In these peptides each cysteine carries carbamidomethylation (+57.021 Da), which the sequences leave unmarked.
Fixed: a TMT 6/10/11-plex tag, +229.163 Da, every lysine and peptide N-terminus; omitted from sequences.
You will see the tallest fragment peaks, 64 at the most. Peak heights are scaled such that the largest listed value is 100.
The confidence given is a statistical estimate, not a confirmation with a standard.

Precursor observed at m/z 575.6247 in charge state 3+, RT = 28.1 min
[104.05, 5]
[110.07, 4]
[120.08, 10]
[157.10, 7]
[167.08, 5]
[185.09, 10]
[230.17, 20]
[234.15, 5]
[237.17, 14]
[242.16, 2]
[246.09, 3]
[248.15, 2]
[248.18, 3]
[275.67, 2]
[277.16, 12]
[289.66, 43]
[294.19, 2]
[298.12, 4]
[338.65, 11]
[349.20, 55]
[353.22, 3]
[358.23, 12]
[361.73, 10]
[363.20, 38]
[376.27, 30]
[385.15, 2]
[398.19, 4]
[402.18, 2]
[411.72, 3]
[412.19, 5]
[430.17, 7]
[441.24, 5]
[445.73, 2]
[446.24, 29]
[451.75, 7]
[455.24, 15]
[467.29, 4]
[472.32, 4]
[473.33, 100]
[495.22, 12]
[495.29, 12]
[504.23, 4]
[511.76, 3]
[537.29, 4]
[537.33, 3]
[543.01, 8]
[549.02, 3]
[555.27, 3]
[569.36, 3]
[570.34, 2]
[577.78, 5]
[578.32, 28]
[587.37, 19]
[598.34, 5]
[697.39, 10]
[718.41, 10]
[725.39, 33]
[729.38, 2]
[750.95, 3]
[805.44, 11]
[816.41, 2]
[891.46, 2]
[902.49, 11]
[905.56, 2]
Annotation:
473.33  y2
289.66  b3-H3PO4++
363.20  b4-H3PO4++
725.39  b4-H3PO4
376.27  y1
578.32  b3-H3PO4
230.17  intact tag
587.37  y3
455.24  b6-H3PO4++
237.17  y2++
358.23  b1
495.29  b2
495.22  b6-H2O++
805.44  y5
902.49  y6
338.65  b3++
718.41  y4
120.08  imm F
185.09  int PS
430.17  int PSMN
451.75  y6++
157.10  int PS-CO
167.08  int PS-H2O
104.05  imm M
577.78  b8-H3PO4++
412.19  b4++
110.07  imm H
467.29  a2
504.23  b6++
411.72  b5-H3PO4++
246.09  int MN
569.36  y3-H2O
570.34  y3-NH3
248.15  b2++
294.19  y3++
Assignment: QHT(ph)FPSMNPK (high)
PTMs: phosphorylation on T3 | Formula: C68[13C]8H120N17[15N]2O22PS | Theoretical neutral mass: 1723.8523 Da | Explained intensity: 72% | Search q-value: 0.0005 | Source protein: F-BAR domain only protein 2 isoform X1 (fcho2, A0AC58JJ61) | Position in protein: 454-463 | Taxon: Danio rerio | Neutral mass: 1723.852 Da | Order not shown by the fragments: none

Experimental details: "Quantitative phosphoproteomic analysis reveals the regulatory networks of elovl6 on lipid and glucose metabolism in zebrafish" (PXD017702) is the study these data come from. Organism(s): Danio rerio. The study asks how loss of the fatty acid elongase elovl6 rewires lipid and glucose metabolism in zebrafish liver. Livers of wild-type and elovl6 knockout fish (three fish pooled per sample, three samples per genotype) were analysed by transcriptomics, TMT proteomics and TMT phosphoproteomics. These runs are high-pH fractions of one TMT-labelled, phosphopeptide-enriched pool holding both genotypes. Liver lysis in 8 M urea, trypsin digestion, TMT labelling and pooling, high-pH reverse-phase fractionation into 6 fractions, IMAC phosphopeptide enrichment; nanoLC (EASY-nLC 1000) Q Exactive Plus DDA, HCD. Sample details: material: liver; extract: IMAC phosphopeptide enrichment; tmt mix: wild type and elovl6 knockout livers. Proteolytic enzyme: trypsin. Spectra were acquired by HCD fragmentation; the instrument was Q Exactive Plus.